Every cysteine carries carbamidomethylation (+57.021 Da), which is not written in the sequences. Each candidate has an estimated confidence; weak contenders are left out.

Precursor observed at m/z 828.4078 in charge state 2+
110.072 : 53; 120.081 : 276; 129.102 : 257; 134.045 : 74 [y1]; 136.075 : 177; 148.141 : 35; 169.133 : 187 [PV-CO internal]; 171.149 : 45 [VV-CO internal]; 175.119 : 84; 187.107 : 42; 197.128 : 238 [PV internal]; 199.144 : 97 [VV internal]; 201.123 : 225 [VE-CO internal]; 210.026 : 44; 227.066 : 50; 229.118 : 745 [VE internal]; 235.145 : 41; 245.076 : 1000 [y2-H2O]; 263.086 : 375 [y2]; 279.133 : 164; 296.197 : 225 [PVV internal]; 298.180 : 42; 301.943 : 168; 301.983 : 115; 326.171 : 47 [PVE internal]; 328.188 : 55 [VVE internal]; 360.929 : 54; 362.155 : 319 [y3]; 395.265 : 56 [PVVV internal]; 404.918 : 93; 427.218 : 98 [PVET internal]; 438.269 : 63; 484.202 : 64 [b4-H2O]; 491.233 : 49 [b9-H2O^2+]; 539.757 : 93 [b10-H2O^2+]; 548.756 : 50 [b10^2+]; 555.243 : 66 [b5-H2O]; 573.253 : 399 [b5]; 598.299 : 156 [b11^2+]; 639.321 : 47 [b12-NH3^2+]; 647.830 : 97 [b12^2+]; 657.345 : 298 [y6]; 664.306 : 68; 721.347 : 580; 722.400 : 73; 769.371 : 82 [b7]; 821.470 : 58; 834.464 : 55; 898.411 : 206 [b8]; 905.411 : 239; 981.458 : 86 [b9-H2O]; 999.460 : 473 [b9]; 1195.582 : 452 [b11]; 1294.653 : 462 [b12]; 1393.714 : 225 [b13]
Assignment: KDEEAPVETPVVVED
Posterior probability: 99%
Alternative assignments: none in contention
Modifications: none
Chemical formula: C71H114N16O29
Precursor error: +4.4 ppm
Explained intensity: 71%
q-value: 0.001
Protein: Cytosolic calcium-binding protein 1 (CCaP1, Q9SXE9)
Position in protein: 82-96
Protein's organism: Arabidopsis thaliana
Measured neutral mass: 1654.801 Da
Peptide ends: one end was not made by the enzyme
Order not fixed by the main ion series: K1-A5, P6-V7

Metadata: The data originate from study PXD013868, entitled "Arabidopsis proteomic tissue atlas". The sample material stems from Arabidopsis thaliana. Recorded for this sample: strain: Columbia-0; genotype: wild type. Digestion was done with trypsin. Spectra were acquired by HCD fragmentation; the instrument was Q Exactive HF.